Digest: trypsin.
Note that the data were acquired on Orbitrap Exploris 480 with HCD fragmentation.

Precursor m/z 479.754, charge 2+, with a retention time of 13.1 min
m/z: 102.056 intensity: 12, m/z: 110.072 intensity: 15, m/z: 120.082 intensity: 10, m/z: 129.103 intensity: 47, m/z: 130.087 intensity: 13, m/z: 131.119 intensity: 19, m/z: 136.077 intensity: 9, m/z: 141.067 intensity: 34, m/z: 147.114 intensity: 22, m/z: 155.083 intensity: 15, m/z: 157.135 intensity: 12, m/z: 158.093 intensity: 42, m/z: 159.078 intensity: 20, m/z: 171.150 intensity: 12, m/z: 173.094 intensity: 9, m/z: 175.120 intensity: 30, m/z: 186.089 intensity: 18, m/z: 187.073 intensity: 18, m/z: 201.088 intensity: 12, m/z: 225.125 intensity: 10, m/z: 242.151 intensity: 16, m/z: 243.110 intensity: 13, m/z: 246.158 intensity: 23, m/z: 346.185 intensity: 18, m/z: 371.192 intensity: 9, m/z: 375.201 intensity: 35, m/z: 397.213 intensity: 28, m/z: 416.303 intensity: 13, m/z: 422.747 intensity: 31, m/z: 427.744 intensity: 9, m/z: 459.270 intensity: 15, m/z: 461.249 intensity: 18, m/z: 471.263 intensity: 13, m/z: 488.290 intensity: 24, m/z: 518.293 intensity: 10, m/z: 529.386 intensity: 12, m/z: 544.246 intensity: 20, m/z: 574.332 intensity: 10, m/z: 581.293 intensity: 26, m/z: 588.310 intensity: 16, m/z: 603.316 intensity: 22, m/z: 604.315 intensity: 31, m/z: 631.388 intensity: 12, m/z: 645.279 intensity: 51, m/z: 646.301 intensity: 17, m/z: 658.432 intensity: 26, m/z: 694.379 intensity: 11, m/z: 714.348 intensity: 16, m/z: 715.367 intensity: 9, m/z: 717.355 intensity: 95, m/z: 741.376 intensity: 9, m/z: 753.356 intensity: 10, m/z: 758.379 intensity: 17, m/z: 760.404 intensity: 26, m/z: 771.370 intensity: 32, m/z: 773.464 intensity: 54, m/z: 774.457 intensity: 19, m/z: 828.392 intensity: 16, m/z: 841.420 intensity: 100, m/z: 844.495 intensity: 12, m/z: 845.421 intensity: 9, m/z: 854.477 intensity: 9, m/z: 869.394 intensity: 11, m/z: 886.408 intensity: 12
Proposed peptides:
* LQEELGNR [confident]
Modified residues: none; Chemical formula: C39H67N13O15; Bond coverage: 6 of 7; Neutral mass: 957.493 Da
Fragment matches: Imm-E (102.056); y1-NH3 (158.093); y1 (175.120); b2-NH3 (225.125); b2 (242.151); y3 (346.185); b3 (371.192); y4 (459.270); y5 (588.310); y6 (717.355); y7-NH3 (828.392); y7 (845.421)
Likely interfering peptide: NADELLRK, 2+, precursor 479.77. Ions: y1 (147.114); b2 (186.089); y3 (416.303); y4 (529.386); y5 (658.432); y7 (844.495)